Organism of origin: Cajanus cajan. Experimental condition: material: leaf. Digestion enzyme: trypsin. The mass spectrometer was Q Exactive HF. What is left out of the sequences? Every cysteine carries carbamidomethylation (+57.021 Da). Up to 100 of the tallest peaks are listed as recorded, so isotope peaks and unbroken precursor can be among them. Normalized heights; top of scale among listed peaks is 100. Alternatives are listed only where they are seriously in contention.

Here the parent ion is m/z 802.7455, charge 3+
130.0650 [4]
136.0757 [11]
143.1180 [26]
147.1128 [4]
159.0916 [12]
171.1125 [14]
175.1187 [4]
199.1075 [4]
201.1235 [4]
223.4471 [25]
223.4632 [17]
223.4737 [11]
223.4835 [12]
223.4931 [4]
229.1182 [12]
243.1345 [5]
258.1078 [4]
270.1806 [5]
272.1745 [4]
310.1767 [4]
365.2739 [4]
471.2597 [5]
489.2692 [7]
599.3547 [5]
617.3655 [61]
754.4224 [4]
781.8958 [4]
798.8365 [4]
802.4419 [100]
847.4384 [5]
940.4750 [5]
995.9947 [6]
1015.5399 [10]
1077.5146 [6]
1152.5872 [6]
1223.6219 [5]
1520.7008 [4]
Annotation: immonium Y at 136.08, a2 at 143.12, y1 at 147.11, immonium W at 159.09, b2 at 171.11, VE-28 internal at 201.12, VE internal at 229.12, LE internal at 243.13, EQ internal at 258.11, b3 at 270.18, y2 at 310.18, PPIY internal at 471.26, y5 at 617.37, y6 at 754.42, y13-18(2+) at 781.90, y14(2+) at 847.44, y15(2+) at 940.48, y16-17(2+) at 995.99, y8 at 1015.54, y9 at 1152.59, y10 at 1223.62
Interpretation: GLVEQWLEVEAHNFHPPIYK (very high, 99%)
Modified residues: none; Chemical formula: C114H164N28O30; Error: -0.9 ppm; Cleavages seen: 11 of 19; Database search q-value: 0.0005; From protein: glutathione transferase (KK1_037027, A0A151RGJ3); Position in protein: 93-112; Species: Cajanus cajan; Neutral mass: 2405.215 Da; Order not shown by the fragments: G1-L2, E4-Q5, L7-E10, N13-F14, P16-I18